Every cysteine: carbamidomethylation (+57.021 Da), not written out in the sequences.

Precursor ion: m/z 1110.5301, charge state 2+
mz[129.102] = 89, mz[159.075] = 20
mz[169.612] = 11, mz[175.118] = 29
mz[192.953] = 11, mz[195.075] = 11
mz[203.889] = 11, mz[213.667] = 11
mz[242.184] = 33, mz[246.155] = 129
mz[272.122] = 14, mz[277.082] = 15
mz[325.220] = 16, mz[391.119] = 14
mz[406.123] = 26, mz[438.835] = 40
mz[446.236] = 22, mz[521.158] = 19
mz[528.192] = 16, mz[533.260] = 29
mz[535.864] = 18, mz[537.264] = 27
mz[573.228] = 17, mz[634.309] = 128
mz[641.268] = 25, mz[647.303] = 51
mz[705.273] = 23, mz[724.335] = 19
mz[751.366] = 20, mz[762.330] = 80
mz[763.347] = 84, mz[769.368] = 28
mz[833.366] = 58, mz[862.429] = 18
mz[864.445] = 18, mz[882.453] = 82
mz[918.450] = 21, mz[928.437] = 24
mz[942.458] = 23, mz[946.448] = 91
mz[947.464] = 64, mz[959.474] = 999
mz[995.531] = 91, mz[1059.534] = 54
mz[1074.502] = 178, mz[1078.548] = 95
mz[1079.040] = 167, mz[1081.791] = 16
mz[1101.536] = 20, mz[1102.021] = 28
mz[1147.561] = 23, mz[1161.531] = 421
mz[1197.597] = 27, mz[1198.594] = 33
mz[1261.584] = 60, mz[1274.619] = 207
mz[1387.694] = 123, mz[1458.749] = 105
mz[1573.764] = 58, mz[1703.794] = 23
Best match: IKM[Oxidation]EEDALLSDPVETSAEAR
Confidence: very high
Mods: oxidation on M3
Calculated mass: 2219.0627 Da
Precursor mass error: -7.7 ppm
Explained intensity: 81%
Bonds covered: 15 of 19
From protein: Rho GTPase-activating protein 36 (ARHGAP36, Q6ZRI8)
Taxon: Homo sapiens
Observed mass: 2219.046 Da
Marked peaks:
internal-SA: 159.08
y1: 175.12
b2: 242.18
y2: 246.16
internal-AEA: 272.12
internal-M[Oxidation]E: 277.08
b3-64: 325.22
internal-M[Oxidation]EE: 406.12
y4: 446.24
y5: 533.26
y6: 634.31
b5: 647.30
b6: 762.33
y7: 763.35
b7-64: 769.37
b7: 833.37
y8: 862.43
b8-64: 882.45
a8: 918.45
b8-18: 928.44
y9-17: 942.46
b8: 946.45
y9: 959.47
b9-64: 995.53
b9: 1059.53
y10: 1074.50
precursor-18^2: 1101.54
precursor-17^2: 1102.02
y11: 1161.53
b11-64: 1197.60
b11-64 M+1: 1198.59
b11: 1261.58
y12: 1274.62
y13: 1387.69
y14: 1458.75
y15: 1573.76

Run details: This sample is of Homo sapiens origin. Cleavage enzyme: trypsin. Spectra were acquired by HCD fragmentation.